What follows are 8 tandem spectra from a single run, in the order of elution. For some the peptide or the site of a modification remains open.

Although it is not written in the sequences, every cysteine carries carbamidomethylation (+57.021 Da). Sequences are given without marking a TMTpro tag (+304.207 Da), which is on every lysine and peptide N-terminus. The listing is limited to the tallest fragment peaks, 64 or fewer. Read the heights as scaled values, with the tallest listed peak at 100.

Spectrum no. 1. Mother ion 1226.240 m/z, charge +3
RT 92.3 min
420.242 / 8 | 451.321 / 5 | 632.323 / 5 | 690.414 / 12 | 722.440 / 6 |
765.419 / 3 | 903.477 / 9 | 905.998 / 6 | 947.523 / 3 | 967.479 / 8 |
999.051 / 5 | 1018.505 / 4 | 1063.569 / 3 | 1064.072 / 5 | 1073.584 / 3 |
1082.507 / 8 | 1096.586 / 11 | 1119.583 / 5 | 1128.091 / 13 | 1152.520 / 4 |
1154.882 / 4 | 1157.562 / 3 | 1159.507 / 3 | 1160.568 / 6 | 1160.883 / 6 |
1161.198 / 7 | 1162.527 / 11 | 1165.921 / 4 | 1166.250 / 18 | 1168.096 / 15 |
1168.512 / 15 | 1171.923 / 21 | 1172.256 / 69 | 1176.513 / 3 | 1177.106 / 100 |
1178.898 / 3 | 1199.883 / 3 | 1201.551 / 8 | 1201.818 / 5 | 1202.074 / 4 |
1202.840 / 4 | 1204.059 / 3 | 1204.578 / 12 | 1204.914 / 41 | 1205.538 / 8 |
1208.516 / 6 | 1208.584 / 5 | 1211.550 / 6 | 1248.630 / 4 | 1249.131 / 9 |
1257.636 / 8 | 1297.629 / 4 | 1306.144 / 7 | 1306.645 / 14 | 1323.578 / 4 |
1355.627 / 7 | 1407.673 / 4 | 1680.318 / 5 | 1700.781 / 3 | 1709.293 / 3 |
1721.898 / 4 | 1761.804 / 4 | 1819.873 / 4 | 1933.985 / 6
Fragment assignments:
m/z 947.523: y8+
m/z 690.414: y9++ +K
m/z 905.998: y13++
m/z 999.051: y15++ +SV
m/z 1063.569: y16++ +E
m/z 1128.091: y17++ +E
m/z 1297.629: y20++ +S[Phospho]GD
m/z 765.419: b4+
m/z 967.479: b6+ +SD
m/z 1082.507: b7+ +D
m/z 1119.583: y17-NH3++
m/z 1177.106: y18-NH3++
m/z 1248.630: y20-H3PO4++
m/z 1306.144: y21-H3PO4++
m/z 903.477: b6-CH4SO+
m/z 1018.505: b7-CH4SO+
m/z 1323.578: b10-H3PO4+
m/z 1204.578: prec-CH4SO+++
m/z 1064.072: y16++ isotope
m/z 1204.914: prec-CH4SO+++ isotope
m/z 1249.131: y20-H3PO4++ isotope
m/z 1306.645: y21-H3PO4++ isotope
Top hit: M[Oxidation]LAESDDS[Phospho]GDEESVSQTDKTELQSTLR at M+1
Assignment confidence: 0.90
Chemical formula: C134[13C]14H246N35[15N]4O64PS

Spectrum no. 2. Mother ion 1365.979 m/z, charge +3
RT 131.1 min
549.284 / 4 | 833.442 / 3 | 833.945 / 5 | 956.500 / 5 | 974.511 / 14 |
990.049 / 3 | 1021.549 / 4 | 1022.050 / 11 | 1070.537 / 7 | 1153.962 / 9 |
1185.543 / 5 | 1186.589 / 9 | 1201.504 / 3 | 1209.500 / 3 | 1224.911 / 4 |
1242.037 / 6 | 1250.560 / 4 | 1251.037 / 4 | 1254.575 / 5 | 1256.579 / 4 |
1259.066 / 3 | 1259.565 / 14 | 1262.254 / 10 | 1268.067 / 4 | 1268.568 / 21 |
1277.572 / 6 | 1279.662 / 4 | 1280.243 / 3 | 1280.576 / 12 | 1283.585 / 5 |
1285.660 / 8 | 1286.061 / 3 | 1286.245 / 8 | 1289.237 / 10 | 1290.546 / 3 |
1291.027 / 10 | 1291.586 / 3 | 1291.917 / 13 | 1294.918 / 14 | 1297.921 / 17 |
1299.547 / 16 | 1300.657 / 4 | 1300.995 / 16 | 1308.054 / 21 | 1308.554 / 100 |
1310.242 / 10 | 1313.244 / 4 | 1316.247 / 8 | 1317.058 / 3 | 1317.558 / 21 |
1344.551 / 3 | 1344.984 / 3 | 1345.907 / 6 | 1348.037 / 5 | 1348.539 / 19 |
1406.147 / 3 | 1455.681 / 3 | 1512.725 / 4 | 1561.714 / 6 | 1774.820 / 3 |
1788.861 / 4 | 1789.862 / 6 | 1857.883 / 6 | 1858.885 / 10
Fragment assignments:
m/z 833.442: y11++
m/z 1070.537: y15++
m/z 549.284: b2+ +DE
m/z 974.511: b6+
m/z 1186.589: b8+ +PD
m/z 1285.660: b9+ +V
m/z 1788.861: b14+
m/z 1021.549: y15-H3PO4++
m/z 956.500: b6-H2O+
m/z 1857.883: b15-H3PO4+
m/z 833.945: y11++ isotope
m/z 1022.050: y15-H3PO4++ isotope
m/z 1789.862: b14+ isotope
m/z 1858.885: b15-H3PO4+ isotope
Top hit: DEPQTVPDVPSFGDS[Phospho]PPLS[Phospho]PIDM[Oxidation]DTQERIK at M+1
Assignment confidence: 0.55
Other contenders: another sequence or form [0.45]

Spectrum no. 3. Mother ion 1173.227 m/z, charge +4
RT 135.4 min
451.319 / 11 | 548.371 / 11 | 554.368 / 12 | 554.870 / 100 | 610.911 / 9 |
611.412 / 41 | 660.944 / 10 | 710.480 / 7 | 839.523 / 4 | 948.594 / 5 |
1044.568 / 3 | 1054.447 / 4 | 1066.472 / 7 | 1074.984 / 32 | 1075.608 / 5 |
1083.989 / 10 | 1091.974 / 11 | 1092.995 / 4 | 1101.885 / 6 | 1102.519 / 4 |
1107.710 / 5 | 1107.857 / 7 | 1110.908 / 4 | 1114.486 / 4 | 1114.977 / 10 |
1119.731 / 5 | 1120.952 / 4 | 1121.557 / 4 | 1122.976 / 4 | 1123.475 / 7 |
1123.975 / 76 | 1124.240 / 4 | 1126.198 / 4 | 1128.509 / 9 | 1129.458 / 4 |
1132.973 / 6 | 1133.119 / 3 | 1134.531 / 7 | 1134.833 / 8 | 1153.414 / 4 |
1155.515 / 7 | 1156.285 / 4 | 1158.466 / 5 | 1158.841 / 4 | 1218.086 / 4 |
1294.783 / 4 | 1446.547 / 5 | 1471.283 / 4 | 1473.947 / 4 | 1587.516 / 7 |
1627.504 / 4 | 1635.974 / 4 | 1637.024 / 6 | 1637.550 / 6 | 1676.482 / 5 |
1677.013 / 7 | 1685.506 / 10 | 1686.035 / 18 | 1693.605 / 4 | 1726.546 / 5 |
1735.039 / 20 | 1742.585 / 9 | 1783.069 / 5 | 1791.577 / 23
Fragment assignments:
m/z 451.319: y1+ +K
m/z 554.870: y4++ +PQK
m/z 611.412: y5++ +I
m/z 660.944: y6++ +V
m/z 710.480: y7++ +V
m/z 839.523: y9++ +EE
m/z 1446.547: b9+
Top hit: EVEEDS[Phospho]EDEEM[Oxidation]S[Phospho]EDEDDS[Phospho]S[Phospho]GEEEVVIPQKK
Assignment confidence: 0.50
Other contenders: another sequence or form [0.50]

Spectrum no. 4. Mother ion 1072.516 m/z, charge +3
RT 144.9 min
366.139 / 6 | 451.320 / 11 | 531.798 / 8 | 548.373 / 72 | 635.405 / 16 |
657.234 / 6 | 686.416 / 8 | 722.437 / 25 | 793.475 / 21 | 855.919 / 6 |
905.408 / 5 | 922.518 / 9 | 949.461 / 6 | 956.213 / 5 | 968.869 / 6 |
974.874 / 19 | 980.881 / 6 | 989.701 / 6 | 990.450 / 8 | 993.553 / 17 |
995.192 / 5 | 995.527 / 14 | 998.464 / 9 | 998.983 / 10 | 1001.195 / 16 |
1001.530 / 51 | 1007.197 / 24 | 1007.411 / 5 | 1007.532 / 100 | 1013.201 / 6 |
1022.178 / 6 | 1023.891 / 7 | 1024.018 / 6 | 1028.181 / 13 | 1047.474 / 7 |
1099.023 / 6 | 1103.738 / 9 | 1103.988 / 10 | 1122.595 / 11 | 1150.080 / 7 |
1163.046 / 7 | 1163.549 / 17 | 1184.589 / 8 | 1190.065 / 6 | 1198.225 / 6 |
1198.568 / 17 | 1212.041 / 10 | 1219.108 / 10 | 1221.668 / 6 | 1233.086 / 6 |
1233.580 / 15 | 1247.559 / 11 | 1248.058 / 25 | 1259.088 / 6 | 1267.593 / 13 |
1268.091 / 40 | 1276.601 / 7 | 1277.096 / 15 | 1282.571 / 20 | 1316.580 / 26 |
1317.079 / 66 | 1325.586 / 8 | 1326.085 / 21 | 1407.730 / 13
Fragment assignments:
m/z 451.320: y1+ +K
m/z 548.373: y2+ +P
m/z 635.405: y3+ +S
m/z 722.437: y4+ +S
m/z 793.475: y5+ +A
m/z 922.518: y6+ +E
m/z 993.553: y7+ +A
m/z 1122.595: y8+ +E
m/z 1221.668: y9+ +V
m/z 1407.730: y11+ +GE
m/z 531.798: b4++
m/z 1047.474: b13++
m/z 1212.041: b16++ +EAE
m/z 1247.559: b17++ +A
m/z 1103.988: y18-H2O++
m/z 855.919: b10-H3PO4++
m/z 1163.046: b16-H3PO4++
m/z 1198.568: b17-H3PO4++
m/z 1282.571: b18-NH3++
m/z 1325.586: b19-H2O++
m/z 1326.085: b19-NH3++
m/z 1163.549: b16-H3PO4++ isotope
m/z 1248.058: b17++ isotope
Top hit: SS[Phospho]KAS[Phospho]LGS[Phospho]LEGEVEAEASSPK
Assignment confidence: 0.45
Other contenders: S[Phospho]SKAS[Phospho]LGS[Phospho]LEGEVEAEASSPK [0.35]; S[Phospho]S[Phospho]KASLGS[Phospho]LEGEVEAEASSPK [0.10]; S[Phospho]S[Phospho]KAS[Phospho]LGSLEGEVEAEASSPK [0.05]

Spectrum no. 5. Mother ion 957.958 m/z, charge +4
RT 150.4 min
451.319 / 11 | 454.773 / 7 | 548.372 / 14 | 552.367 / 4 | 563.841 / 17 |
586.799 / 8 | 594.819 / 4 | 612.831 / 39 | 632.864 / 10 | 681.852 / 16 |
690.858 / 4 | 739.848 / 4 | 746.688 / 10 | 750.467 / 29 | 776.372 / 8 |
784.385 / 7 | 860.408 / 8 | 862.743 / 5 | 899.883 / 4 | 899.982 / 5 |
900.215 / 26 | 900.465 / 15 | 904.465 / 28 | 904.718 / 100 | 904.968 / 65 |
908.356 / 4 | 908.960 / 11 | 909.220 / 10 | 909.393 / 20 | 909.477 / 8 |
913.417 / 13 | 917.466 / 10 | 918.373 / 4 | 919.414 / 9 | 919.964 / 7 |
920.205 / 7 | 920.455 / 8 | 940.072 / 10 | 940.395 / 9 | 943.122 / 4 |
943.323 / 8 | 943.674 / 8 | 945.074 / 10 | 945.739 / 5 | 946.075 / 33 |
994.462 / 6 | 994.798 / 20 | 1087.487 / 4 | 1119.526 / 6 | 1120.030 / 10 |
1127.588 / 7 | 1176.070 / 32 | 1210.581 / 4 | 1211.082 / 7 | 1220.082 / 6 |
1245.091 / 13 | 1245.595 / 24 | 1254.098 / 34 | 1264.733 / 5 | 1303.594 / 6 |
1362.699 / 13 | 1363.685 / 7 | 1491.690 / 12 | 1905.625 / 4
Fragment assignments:
m/z 451.319: y1+ +K
m/z 552.367: y2+ +T
m/z 750.467: y4+ +PT
m/z 917.466: y5+ +S[Phospho]
m/z 612.831: y8++ +PPL
m/z 739.848: y10++ +SS[Phospho]
m/z 776.372: b10++
m/z 1119.526: b16++
m/z 746.688: b16+++
m/z 1176.070: b17++ +L
m/z 784.385: b17+++
m/z 563.841: y8-H3PO4++
m/z 690.858: y10-H3PO4++
m/z 454.773: b5-H3PO4++
m/z 586.799: b7-H3PO4++
m/z 1210.581: b18-H2O++
m/z 1211.082: b18-NH3++
m/z 1254.098: b19-H3PO4++
m/z 1120.030: b16++ isotope
Top hit: HQVRT[Phospho]PS[Phospho]PLALEDTVELSS[Phospho]PPLS[Phospho]PTTK
Assignment confidence: 0.80
Other contenders: HQVRT[Phospho]PS[Phospho]PLALEDTVELS[Phospho]SPPLS[Phospho]PTTK [0.05]; another sequence or form [0.15]

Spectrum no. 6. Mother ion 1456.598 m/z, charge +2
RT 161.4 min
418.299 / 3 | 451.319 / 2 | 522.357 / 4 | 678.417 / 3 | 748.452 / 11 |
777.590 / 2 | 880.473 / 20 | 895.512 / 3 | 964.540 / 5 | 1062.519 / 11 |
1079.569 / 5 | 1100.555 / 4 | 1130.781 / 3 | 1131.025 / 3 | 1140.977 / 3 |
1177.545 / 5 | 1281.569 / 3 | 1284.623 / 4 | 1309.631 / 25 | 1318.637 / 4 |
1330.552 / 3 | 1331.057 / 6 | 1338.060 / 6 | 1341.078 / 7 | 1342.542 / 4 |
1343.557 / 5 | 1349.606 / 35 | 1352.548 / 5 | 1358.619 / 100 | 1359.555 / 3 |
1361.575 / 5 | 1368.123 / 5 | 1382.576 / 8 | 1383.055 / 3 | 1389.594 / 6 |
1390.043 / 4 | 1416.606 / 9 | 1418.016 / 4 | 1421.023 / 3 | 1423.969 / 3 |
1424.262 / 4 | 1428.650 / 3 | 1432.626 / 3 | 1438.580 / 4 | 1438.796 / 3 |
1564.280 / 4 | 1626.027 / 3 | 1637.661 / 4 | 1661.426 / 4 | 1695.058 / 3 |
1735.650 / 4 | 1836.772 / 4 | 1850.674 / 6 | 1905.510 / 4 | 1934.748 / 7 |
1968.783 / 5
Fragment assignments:
m/z 451.319: y1+ +K
m/z 522.357: y2+ +A
m/z 748.452: y4+ +PE
m/z 895.512: y5+ +F
m/z 1062.519: y6+ +S[Phospho]
m/z 1177.545: y7+ +D
m/z 418.299: b1+ +L
m/z 678.417: b3+ +PY
m/z 880.473: b5+ +SD
m/z 1100.555: b7+ +GY
m/z 1382.576: b9+ +S[Phospho]D
m/z 1735.650: b12+ +AS[Phospho]D
m/z 1850.674: b13+ +D
m/z 964.540: y6-H3PO4+
m/z 1079.569: y7-H3PO4+
m/z 1432.626: y10-H3PO4+
m/z 1934.748: y14-H3PO4+
m/z 1637.661: b12-H3PO4+
Top hit: LPYSDGYS[Phospho]DAS[Phospho]DDS[Phospho]FPEAK
Assignment confidence: 0.98
Chemical formula: C106[13C]14H179N22[15N]4O51P3

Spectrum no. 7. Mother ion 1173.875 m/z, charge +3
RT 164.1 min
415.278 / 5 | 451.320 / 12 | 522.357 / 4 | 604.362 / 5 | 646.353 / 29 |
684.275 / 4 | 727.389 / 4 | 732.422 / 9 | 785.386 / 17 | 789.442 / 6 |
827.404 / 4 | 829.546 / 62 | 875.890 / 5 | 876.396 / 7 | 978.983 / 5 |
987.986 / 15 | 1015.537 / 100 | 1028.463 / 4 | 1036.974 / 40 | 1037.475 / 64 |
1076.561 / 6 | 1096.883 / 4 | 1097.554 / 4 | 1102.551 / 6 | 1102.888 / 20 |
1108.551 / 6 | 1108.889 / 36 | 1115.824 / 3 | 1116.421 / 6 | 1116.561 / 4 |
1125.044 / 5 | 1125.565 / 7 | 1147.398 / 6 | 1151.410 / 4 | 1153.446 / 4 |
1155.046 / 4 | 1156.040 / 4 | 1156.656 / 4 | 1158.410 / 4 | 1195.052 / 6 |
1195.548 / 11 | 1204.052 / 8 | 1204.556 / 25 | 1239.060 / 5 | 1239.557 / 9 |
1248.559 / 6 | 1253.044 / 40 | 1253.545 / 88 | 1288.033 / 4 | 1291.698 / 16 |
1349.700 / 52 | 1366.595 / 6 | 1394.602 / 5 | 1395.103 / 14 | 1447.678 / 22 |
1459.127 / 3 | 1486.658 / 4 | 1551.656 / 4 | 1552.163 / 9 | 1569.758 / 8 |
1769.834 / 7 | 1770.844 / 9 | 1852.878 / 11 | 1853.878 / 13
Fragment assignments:
m/z 451.320: y1+ +K
m/z 522.357: y2+ +A
m/z 829.546: y5+ +PPL
m/z 415.278: y5++
m/z 1291.698: y9+
m/z 646.353: y9++
m/z 1569.758: y11+ +PT[Phospho]
m/z 785.386: y11++
m/z 875.890: y12++ +T[Phospho]
m/z 1036.974: y15++ +PPQ
m/z 1253.044: y19++
m/z 1394.602: y22++ +GPE
m/z 1551.656: y25++ +GEQ
m/z 604.362: b3+ +LGE
m/z 732.422: b4+ +Q
m/z 789.442: b5+ +G
m/z 1015.537: b7+ +PE
m/z 1447.678: b11+
m/z 1769.834: b14+ +PPQ
m/z 987.986: y15-H3PO4++
m/z 1028.463: y15-NH3++
m/z 1204.052: y19-H3PO4++
m/z 1349.700: b11-H3PO4+
m/z 1852.878: b15-H3PO4+
m/z 876.396: y12++ isotope
m/z 1037.475: y15++ isotope
m/z 1253.545: y19++ isotope
m/z 1395.103: y22++ isotope
m/z 1552.163: y25++ isotope
m/z 1770.844: b14+ isotope
m/z 1853.878: b15-H3PO4+ isotope
Top hit: LGEQGPEPGPT[Phospho]PPQT[Phospho]PT[Phospho]PPST[Phospho]PPLAK
Assignment confidence: 0.60
Other contenders: LGEQGPEPGPT[Phospho]PPQT[Phospho]PT[Phospho]PPS[Phospho]TPPLAK [0.20]; another sequence or form [0.20]

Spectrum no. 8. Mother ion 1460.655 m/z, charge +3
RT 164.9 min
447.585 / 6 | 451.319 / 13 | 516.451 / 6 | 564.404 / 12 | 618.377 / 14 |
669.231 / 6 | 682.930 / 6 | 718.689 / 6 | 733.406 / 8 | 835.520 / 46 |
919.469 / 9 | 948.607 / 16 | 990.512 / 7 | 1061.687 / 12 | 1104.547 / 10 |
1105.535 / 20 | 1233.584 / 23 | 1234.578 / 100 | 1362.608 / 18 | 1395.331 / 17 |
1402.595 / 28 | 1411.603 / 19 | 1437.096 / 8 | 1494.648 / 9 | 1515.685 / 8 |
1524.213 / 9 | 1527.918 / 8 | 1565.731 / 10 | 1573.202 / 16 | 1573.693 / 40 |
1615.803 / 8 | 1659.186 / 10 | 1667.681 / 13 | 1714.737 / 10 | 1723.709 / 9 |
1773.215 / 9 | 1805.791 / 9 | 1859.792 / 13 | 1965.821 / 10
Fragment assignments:
m/z 451.319: y1+ +K
m/z 564.404: y2+ +L
m/z 835.520: y5+ +GDV
m/z 948.607: y6+ +L
m/z 1061.687: y7+ +L
m/z 1615.803: y11+
m/z 1573.202: y24++
m/z 618.377: b3+ +ALE
m/z 733.406: b4+ +N[Deamidated]
m/z 919.469: b6+ +GE
m/z 990.512: b7+ +A
m/z 1105.535: b8+ +D
m/z 1234.578: b9+ +E
m/z 1524.213: y24-H3PO4++
m/z 1714.737: b13-H2O+
m/z 1573.693: y24++ isotope
Top hit: ALEN[Deamidated]GEADEPS[Phospho]FSDPEDFVDDVS[Phospho]EEELLGDVLK at M+1
Assignment confidence: 0.90
Chemical formula: C171[13C]14H284N36[15N]4O77P2

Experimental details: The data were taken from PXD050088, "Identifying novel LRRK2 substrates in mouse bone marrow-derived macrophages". Sample origin: Mus musculus. Recorded for this sample: material: bone marrow-derived macrophages. The digesting enzyme was trypsin. The mass spectrometer used was Orbitrap Eclipse, with CID as the fragmentation method.